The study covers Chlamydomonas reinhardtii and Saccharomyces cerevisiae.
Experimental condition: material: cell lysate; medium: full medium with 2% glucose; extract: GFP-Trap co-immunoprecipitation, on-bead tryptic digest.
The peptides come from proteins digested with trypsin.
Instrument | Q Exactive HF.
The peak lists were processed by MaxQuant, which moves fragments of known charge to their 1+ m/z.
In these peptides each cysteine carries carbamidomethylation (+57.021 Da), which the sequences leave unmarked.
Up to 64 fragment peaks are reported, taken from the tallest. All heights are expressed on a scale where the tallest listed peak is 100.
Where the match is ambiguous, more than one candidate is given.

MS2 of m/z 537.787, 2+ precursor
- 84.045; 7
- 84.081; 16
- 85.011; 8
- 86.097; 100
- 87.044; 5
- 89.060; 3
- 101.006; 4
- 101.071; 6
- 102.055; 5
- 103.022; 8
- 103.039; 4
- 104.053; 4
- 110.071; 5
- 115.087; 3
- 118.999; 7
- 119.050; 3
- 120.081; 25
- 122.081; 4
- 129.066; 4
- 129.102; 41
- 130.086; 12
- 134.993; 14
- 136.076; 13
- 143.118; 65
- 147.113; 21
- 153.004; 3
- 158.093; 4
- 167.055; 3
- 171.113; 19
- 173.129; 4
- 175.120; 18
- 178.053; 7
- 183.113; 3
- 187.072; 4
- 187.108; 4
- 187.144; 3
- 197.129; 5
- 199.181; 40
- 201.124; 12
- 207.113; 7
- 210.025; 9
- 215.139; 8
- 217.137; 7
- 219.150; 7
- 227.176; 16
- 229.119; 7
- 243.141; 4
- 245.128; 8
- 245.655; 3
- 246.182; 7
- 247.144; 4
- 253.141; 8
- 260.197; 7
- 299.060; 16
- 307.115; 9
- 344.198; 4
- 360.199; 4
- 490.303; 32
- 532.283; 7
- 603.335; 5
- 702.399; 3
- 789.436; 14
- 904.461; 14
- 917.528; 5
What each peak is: y1 +K = 147.113; y2 +I = 260.197; y5 +DDL = 603.335; y6 +V = 702.399; y7 +S = 789.436; y8 +D = 904.461; b2 +GI = 171.113; y1-H2O = 129.102; y1-NH3 = 130.086; a2 = 143.118; imm K-NH3 = 84.081; imm L/I = 86.097
Rank 1: GIDSVDDLIK, probability 0.99
Modified residues: none
Calculated monoisotopic mass: 1073.5605 Da
Bonds covered: 6 of 9
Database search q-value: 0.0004
From protein: HMG2-induced ER-remodeling protein 1 (HER1, Q12276)
Measured neutral mass: 1073.559 Da
Residues whose order the peaks leave open: G1-I2, D6-L8